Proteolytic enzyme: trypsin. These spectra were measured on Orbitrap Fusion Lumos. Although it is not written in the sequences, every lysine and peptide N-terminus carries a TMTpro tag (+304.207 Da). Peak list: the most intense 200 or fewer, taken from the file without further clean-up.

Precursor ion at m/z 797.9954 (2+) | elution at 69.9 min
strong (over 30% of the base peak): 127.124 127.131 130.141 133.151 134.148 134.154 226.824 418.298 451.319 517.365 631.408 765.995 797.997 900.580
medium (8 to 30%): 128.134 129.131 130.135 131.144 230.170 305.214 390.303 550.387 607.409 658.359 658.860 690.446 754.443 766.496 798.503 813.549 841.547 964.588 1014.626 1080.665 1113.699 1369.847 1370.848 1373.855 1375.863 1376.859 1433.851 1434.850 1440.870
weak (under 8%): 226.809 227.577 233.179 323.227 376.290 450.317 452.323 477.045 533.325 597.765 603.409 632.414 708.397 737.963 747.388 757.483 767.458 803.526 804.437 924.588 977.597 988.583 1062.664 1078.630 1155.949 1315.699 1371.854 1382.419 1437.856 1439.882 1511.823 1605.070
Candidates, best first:
#1 IVNPIM(ox)GVK, almost certain
Mods: oxidation on M6
Explained intensity: 75%
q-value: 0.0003
Residues whose order the peaks leave open: P4-I5
Fragment ions: 765.995 parent-CH4SO++, 797.997 parent++, 133.151 reporter, 134.148 reporter, 134.154 reporter, 418.298 b1, 451.319 y1, 631.408 b3, 127.124 reporter, 127.131 reporter, 130.141 reporter, 900.580 y6-CH4SO, 517.365 b2, 690.446 y4-CH4SO, 390.303 a1, 964.588 y6, 607.409 y3, 305.214 intact tag, 813.549 a5, 841.547 b5, 128.134 reporter, 131.144 reporter, 129.131 reporter, 766.496 parent-CH4SO++ iso1, 550.387 y2, 798.503 parent++ iso1, 754.443 y4, 130.135 reporter, 1014.626 y7-CH4SO, 1113.699 y8-CH4SO, 1080.665 b8-CH4SO, 1078.630 y7, 988.583 b6, 924.588 b6-CH4SO, 452.323 y1 iso1, 603.409 a3, 803.526 y5-CH4SO, 632.414 b3 iso1